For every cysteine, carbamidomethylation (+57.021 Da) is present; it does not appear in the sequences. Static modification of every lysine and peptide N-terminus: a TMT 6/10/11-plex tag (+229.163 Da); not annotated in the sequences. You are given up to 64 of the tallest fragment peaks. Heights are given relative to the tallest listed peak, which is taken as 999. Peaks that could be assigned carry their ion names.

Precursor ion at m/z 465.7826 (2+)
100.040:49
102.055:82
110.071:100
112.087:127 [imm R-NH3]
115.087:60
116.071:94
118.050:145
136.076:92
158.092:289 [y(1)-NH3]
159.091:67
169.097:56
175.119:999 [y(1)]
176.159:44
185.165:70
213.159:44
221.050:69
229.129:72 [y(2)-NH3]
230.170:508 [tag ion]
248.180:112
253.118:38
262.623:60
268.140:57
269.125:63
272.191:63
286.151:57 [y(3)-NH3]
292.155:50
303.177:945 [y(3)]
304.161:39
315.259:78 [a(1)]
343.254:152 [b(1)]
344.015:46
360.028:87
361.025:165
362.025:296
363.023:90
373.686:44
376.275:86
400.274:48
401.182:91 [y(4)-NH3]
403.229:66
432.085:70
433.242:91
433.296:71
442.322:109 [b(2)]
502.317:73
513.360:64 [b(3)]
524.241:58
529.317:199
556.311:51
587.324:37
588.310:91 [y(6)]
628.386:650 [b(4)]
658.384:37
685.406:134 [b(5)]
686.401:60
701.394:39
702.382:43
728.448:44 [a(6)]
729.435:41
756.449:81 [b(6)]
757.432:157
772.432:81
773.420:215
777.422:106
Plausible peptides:
1. LVADGAR - 0.95
Molecular formula: C37[13C]4H72N11[15N]O12
Mass error: +1.0 ppm
Intensity explained: 54%
Backbone bonds with an ion: 6 of 6
Measured neutral mass: 929.551 Da

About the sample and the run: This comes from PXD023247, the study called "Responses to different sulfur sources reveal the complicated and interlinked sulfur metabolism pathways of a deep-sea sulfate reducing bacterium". The analysed material came from Oceanidesulfovibrio marinus. Sample conditions: run type: fraction series; strain: CS1; material: cells. Enzyme: trypsin. Fragmentation: HCD; instrument: Q Exactive Plus.